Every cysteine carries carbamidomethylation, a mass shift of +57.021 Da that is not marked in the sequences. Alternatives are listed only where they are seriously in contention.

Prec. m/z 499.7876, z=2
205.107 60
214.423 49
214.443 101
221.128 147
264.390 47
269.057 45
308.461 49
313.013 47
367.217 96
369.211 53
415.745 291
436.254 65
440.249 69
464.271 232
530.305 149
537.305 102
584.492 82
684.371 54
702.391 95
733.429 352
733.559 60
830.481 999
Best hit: APPPK(lac)AAFK 85% or another sequence or form 15%
PTMs: lactylation on K5
Precursor mass error: +1.0 ppm
Bonds covered: 4 of 8
Protein's organism: Homo sapiens
Interpreted peaks:
205.107 60 ?
214.423 49 ?
214.443 101 ?
221.128 147 ?
264.390 47 ?
269.057 45 ?
308.461 49 ?
313.013 47 ?
367.217 96 y6^2
369.211 53 ?
415.745 291 y7^2
436.254 65 y4
440.249 69 PK(lac)AA internal
464.271 232 y8^2
530.305 149 ?
537.305 102 PPK(lac)AA internal
584.492 82 ?
684.371 54 PPK(lac)AAF internal
702.391 95 ?
733.429 352 y6
733.559 60 ?
830.481 999 y7

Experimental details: The sample derives from Homo sapiens. Sample details: strain: HepG2; material: cells; health: hepatoblastoma; genotype: SIRT1 knockout; extract: lysine lactylation peptide enrichment (pan anti-Kla). Enzyme used for proteolysis: trypsin. Recorded with HCD fragmentation (instrument: Q Exactive HF).